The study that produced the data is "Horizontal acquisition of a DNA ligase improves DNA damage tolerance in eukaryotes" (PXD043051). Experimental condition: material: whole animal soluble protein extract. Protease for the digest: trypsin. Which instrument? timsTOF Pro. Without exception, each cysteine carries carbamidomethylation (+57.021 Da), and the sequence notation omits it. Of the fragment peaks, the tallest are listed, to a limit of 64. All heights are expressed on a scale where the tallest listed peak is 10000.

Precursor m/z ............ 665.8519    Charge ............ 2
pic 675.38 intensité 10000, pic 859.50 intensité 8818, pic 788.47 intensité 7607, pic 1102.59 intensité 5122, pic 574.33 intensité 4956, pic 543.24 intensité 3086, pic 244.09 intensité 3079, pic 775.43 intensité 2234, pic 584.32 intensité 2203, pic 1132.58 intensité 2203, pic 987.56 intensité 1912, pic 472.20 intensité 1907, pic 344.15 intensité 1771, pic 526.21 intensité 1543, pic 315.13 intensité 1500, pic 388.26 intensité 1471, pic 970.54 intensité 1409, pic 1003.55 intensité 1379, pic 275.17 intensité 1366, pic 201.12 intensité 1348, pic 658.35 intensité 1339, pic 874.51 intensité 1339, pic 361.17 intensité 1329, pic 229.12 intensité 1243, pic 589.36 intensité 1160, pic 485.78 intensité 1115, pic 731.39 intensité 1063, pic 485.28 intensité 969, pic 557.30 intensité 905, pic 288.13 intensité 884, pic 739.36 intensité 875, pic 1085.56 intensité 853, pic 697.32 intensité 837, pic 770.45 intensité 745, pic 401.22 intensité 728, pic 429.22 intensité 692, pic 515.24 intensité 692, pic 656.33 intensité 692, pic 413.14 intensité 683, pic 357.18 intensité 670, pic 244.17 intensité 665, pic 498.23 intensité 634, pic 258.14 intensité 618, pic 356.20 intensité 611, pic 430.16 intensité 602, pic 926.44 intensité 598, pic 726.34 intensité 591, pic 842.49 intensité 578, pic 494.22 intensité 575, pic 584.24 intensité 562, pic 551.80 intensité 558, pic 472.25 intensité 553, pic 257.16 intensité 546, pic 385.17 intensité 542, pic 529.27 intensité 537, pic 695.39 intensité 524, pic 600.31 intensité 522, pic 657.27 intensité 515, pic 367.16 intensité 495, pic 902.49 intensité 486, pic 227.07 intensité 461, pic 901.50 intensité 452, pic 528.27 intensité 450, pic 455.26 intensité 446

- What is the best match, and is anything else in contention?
  #1 DIDQALTWIQK (confidence 99%)

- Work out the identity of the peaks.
  275.17: y2 | 388.26: y3 | 574.33: y4 | 675.38: y5 | 788.47: y6 | 859.50: y7 | 987.56: y8 | 1102.59: y9 | 551.80: y9++ | 229.12: b2 | 344.15: b3 | 472.20: b4 | 543.24: b5 | 656.33: b6 | 257.16: y2-H2O | 258.14: y2-NH3 | 557.30: y4-NH3 | 658.35: y5-NH3 | 770.45: y6-H2O | 842.49: y7-NH3 | 970.54: y8-NH3 | 485.28: y8-H2O++ | 485.78: y8-NH3++ | 1085.56: y9-NH3 | 526.21: b5-NH3 | 739.36: b7-H2O | 201.12: a2 | 515.24: a5 | 244.09: internal-DQ | 288.13: internal-TW | 315.13: internal-DQA | 357.18: internal-IDQ | 401.22: internal-LTW | 472.25: internal-ALTW

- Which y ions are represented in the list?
  y2, y3, y4, y5, y6, y7, y8 and y9.